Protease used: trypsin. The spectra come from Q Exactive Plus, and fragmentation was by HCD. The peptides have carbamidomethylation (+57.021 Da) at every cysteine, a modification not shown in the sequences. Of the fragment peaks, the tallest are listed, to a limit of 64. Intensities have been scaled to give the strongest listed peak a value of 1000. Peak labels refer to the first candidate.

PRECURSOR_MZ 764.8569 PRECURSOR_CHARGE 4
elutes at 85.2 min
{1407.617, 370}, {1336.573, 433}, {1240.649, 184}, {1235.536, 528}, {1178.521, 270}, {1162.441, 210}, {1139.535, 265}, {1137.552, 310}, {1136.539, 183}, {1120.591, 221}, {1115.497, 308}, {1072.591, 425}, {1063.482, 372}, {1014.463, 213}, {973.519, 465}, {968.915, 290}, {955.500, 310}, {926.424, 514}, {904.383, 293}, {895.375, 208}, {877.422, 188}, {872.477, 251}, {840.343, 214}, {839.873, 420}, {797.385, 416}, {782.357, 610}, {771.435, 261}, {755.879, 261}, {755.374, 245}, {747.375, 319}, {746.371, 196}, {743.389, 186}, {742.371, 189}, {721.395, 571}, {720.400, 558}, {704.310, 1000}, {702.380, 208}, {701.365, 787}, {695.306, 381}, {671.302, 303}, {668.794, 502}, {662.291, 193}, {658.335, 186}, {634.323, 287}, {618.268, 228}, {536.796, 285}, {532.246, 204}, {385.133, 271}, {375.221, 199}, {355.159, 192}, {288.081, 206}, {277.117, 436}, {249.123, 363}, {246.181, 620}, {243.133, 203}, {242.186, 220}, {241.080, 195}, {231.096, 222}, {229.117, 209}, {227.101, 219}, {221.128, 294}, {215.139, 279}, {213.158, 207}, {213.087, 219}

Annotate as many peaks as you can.
213.09 int TE-H2O | 215.14 int LT | 221.13 int TF-CO | 229.12 int VE | 231.10 int TE | 242.19 b2 | 246.18 y2 | 249.12 int TF | 277.12 int FE | 375.22 y3 | 532.25 y8²⁺ | 618.27 y10²⁺ | 634.32 y5 | 668.79 y11²⁺ | 695.31 y18³⁺ | 704.31 y12²⁺ | 771.44 b7 | 782.36 y14²⁺ | 797.39 y6 | 839.87 y15²⁺ | 872.48 b8 | 895.38 y16-H2O²⁺ | 904.38 y16²⁺ | 926.42 y7 | 955.50 b9-H2O | 968.92 y17²⁺ | 973.52 b9 | 1063.48 y8 | 1120.59 b10 | 1178.52 y9 | 1235.54 y10 | 1336.57 y11 | 1407.62 y12

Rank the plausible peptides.
IKEGLTETTFEEDGVATGN(+0.98)HEYCVEVK
Estimated confidence: 0.99

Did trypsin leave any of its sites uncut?
1, located after K2.